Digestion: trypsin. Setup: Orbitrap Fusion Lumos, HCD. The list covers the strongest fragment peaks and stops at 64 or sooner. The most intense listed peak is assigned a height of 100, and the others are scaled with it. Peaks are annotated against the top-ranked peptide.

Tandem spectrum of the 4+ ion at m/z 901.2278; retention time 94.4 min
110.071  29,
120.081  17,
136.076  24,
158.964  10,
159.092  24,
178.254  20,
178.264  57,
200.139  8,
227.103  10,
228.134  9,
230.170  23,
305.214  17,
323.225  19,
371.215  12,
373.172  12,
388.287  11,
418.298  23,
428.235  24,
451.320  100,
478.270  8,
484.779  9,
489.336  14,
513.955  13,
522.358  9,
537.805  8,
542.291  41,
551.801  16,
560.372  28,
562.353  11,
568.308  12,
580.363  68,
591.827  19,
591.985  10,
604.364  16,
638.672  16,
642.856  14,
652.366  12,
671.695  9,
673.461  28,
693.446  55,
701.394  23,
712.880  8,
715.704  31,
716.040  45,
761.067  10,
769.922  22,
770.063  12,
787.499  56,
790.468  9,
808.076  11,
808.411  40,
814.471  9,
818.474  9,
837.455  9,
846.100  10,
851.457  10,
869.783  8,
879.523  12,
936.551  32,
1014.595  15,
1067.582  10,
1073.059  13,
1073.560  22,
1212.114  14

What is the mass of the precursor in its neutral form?
3600.882 Da, which is the difference m/z − 1.00728 multiplied by 4.

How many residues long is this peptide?
It has 26 residues.

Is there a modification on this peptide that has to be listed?
Yes, it bears a TMTpro tag on K2 and a TMTpro tag on K26.

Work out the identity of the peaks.
- y_1+ +K(tmtpro), 451.320
- y_2+ +E, 580.363
- y_3+ +L, 693.446
- y_4+ +W, 879.523
- y_5+ +G, 936.551
- y_6+ +M, 1067.582
- b_5+, 818.474
- b_6++ +H, 478.270
- b_7++ +F, 551.801
- b_10++ +SLV, 701.394
- b_11++ +H, 769.922
- b_12++ +Y, 851.457
- b_17++, 1073.059
- b_17+++, 715.704
- b_18+++ +Y, 770.063
- b_19+++ +N, 808.076
- y_2-H2O+, 562.353
- b_9-H2O++, 642.856
- internal NI-CO, 200.139
- internal NI, 228.134
- internal GTVD, 373.172
- H immonium, 110.071
- F immonium, 120.081
- Y immonium, 136.076
- W immonium, 159.092
- tag ion, 305.214
- b_17+++ 13C, 716.040
- b_17++ 13C, 1073.560

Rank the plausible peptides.
#1 GK(tmtpro)QEAHFSLVHYAGTVDYNIMGWLEK(tmtpro) (very high, 99%)

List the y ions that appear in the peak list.
y1, y2, y3, y4, y5 and y6.

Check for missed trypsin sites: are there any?
It contains 1, located after K2.

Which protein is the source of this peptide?
Myosin-6 (Myh6, Q02566), residues 572 to 597.

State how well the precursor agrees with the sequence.
m/z (calc) = 901.2244; error = +3.8 ppm.